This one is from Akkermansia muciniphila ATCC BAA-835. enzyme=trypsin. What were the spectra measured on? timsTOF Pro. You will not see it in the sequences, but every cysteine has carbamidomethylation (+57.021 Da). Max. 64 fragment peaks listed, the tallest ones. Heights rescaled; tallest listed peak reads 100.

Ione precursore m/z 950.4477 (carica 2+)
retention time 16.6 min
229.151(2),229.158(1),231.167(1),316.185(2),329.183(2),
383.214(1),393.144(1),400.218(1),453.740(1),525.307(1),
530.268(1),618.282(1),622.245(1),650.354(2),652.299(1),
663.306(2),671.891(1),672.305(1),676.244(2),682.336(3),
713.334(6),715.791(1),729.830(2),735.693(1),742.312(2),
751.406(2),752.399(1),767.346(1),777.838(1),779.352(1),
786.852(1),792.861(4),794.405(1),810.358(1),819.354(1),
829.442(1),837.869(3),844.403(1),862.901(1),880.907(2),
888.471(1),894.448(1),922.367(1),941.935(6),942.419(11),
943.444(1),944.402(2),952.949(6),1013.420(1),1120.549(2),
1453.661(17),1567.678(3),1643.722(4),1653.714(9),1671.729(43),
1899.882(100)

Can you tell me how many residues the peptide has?
Number of residues: 17.

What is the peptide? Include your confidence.
* SAGLAHLTHYCNQMSPL (99%)

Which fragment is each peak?
229.158 y2 | 316.185 y3 | 329.183 b4 | 400.218 b5 | 650.354 b7 | 663.306 b12++ | 672.305 y6-NH3 | 751.406 b8 | 777.838 y13-NH3++ | 792.861 b14++ | 862.901 y15-NH3++ | 888.471 b9 | 941.935 prec-NH3++ | 1453.661 b13 | 1567.678 b14-NH3 | 1653.714 b15-H2O | 1671.729 b15 | 1899.882 prec